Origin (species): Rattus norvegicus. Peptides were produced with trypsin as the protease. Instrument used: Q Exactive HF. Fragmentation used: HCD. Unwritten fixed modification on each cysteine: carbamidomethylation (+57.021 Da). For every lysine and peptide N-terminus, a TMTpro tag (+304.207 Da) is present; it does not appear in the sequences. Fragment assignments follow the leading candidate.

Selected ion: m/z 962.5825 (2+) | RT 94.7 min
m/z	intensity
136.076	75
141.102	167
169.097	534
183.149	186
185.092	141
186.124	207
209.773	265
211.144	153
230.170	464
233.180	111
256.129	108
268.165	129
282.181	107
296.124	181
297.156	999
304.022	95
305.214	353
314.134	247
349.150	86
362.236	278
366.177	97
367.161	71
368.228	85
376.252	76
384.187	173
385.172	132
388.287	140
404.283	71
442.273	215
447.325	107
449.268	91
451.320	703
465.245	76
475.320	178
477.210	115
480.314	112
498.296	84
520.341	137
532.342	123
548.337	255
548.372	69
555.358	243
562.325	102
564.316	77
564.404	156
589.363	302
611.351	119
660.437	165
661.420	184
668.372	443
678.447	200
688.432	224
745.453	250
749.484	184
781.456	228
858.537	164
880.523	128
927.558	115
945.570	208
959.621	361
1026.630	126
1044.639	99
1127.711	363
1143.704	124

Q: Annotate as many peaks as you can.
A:
305.21 → intact tag
362.24 → b1+
447.33 → a2+
451.32 → y1+
475.32 → b2+
532.34 → b3+
589.36 → b4+
611.35 → y2+
660.44 → a5+
668.37 → y3+
688.43 → b5+
745.45 → b6+
781.46 → y4+
858.54 → b7+
880.52 → y5+
927.56 → b8-H2O+
945.57 → b8+
1026.63 → b9-H2O+
1044.64 → b9+
1143.70 → b10+

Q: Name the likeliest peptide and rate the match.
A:
1. GLGGVGLSVVIGCK [99%]

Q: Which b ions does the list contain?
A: b1, b2, b3, b4, b5, b6, b7, b8, b9 and b10.